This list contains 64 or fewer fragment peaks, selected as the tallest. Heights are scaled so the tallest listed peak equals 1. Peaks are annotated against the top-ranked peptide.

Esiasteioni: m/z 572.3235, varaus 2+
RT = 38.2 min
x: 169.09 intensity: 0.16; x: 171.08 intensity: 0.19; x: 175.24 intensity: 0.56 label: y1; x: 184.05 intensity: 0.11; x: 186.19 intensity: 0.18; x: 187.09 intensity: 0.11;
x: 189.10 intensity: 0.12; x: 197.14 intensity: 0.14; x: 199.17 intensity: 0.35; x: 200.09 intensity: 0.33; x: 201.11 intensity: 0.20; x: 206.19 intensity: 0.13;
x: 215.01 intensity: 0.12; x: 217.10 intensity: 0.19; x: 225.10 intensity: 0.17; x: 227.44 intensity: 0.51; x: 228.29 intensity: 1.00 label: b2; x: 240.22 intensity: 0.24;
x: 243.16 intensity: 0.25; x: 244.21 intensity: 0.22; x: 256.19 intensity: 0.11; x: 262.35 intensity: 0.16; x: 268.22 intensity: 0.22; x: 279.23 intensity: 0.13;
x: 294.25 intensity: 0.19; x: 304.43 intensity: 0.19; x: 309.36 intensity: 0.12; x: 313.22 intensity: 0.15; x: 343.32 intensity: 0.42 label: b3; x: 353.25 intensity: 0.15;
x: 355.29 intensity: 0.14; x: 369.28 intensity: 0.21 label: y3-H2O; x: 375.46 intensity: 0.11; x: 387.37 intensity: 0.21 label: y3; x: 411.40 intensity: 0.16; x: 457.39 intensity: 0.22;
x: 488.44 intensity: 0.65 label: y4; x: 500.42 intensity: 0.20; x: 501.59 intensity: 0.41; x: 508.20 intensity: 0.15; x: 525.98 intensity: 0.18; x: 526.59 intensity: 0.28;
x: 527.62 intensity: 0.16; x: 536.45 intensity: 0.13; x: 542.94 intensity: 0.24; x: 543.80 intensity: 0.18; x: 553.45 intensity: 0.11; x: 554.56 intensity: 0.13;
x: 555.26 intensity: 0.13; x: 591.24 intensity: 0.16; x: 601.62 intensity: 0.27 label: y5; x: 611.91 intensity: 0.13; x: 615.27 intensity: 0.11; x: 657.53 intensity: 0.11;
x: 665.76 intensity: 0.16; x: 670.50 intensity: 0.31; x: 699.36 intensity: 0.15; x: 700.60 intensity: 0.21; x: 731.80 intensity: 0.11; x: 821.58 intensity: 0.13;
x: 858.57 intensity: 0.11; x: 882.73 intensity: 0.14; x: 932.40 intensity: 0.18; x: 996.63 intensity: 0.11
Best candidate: LNDAEITVLR, probability 0.95
Molecular formula: C49H86N14O17 | Calculated mass: 1142.6295 Da | Precursor error: +2.5 ppm | Bonds covered: 6 of 9 | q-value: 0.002 | Protein: Fibrous sheath-interacting protein 2 (Fsip2, A2ARZ3) | Observed mass: 1142.632 Da

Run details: Sample: Mus musculus. The protease here was trypsin. Fragmentation by CID; spectra measured on LTQ Orbitrap Elite. Fragments were measured at unit resolution, so match them within 0.5 m/z.